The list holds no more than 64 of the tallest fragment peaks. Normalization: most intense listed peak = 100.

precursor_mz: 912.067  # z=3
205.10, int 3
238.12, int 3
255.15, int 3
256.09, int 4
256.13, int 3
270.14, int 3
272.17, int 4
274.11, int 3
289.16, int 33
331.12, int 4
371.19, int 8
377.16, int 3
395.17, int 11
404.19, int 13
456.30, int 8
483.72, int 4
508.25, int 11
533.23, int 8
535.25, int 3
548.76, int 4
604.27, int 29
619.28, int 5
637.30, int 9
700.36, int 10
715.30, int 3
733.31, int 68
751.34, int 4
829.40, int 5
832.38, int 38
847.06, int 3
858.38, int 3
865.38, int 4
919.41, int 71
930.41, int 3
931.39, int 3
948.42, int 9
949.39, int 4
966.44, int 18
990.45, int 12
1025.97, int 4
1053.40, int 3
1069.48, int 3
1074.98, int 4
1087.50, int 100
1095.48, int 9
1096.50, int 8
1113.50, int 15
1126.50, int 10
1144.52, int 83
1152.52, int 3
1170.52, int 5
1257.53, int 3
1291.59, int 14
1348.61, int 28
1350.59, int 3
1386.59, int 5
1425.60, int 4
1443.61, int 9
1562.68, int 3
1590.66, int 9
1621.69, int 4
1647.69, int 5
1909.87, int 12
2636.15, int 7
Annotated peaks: y3 = 289.16, y4 = 404.19, y5 = 533.23, y6 = 604.27, y7 = 733.31, y8 = 832.38, y9 = 919.41, y10 = 990.45, y11 = 1087.50, y12 = 1144.52, y13 = 1291.59, y14 = 1348.61, y17 = 1621.69, b3 = 395.17, b4 = 508.25, b5 = 637.30, b6 = 751.34, b7 = 865.38, b8 = 966.44, b8 2+ = 483.72, b9 = 1113.50, b10 = 1170.52, b11 = 1257.53, b12 = 1386.59, b13 = 1443.61, b14 = 1590.66, b15 = 1647.69, y7-H2O = 715.30, y11-H2O = 1069.48, y11-H2O 2+ = 535.25, y12-H2O = 1126.50, b3-H2O = 377.16, b5-H2O = 619.28, b8-H2O = 948.42, b8-NH3 = 949.39, b9-H2O = 1095.48, b10-H2O = 1152.52, b13-H2O = 1425.60, a14 = 1562.68, internal-FG = 205.10, internal-PAS-H2O = 238.12, internal-PAS = 256.13, internal-GSEG = 331.12
Ranking: {"EQHLENNTFGSEGFGPASVEAEDGGR": 0.99}
Modified residues: none
Share of listed intensity explained: 87%
Bond coverage: 21 of 25
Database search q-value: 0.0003
Protein: Pyridoxamine 5'-phosphate oxidase N-terminal domain-containing protein (BJF96_g6293, A0A2J8F081)
Observed mass: 2733.179 Da

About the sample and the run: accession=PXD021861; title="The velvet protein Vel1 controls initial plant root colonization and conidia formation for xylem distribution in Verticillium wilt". Species: Verticillium dahliae JR2. The sample: strain: JR2; material: mycelium; medium: potato dextrose medium; time: 72 h growth; extract: GFP-Trap affinity pull-down. The proteins were cleaved with trypsin. Acquisition was done on Q Exactive HF. Charge deconvolution was applied to those fragments whose charge was readable.